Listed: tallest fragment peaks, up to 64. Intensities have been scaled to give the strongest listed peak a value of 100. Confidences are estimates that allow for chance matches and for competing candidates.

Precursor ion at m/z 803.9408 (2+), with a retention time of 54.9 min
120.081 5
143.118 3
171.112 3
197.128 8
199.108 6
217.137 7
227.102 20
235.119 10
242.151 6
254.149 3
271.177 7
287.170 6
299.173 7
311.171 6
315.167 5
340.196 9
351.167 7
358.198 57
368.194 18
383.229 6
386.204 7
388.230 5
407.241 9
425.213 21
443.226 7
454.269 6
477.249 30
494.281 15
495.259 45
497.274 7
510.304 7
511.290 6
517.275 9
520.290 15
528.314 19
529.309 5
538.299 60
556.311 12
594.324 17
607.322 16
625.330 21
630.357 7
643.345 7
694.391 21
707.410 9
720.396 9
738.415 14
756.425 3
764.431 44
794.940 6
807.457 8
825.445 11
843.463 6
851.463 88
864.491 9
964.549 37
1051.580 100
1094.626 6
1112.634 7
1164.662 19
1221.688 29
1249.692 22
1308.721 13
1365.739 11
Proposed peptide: AGLGSGLSLSGLVHPEL
Confidence in the match: good
Other candidates: -
Mods: none
Chemical formula: C71H119N19O23
Monoisotopic mass: 1605.8726 Da
Mass error: -3.5 ppm
Intensity explained: 80%
Protein: Very long-chain specific acyl-CoA dehydrogenase, mitochondrial (ACADVL, P49748)
Taxon: Homo sapiens
Identified fragments:
143.12,internal-GL-CO
171.11,internal-GL
199.11,internal-PE-CO
227.10,internal-PE
235.12,internal-HP
242.15,b3
271.18,a4
299.17,b4
315.17,internal-GLGS
358.20,y3
368.19,b5-H2O
386.20,b5
407.24,internal-GLVH
425.21,b6-H2O
443.23,b6
477.25,y4-H2O
495.26,y4
528.31,a7
538.30,b7-H2O
556.31,b7
594.32,y5
625.33,b8-H2O
643.35,b8
707.41,y6
738.42,b9-H2O
756.43,b9
764.43,y7
794.94,p-H2O++
825.45,b10-H2O
843.46,b10
851.46,y8
964.55,y9
1051.58,y10
1094.63,b13-H2O
1112.63,b13
1164.66,y11
1221.69,y12
1249.69,b14
1308.72,y13
1365.74,y14

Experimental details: Organism: Homo sapiens. The experiment used HCD for fragmentation.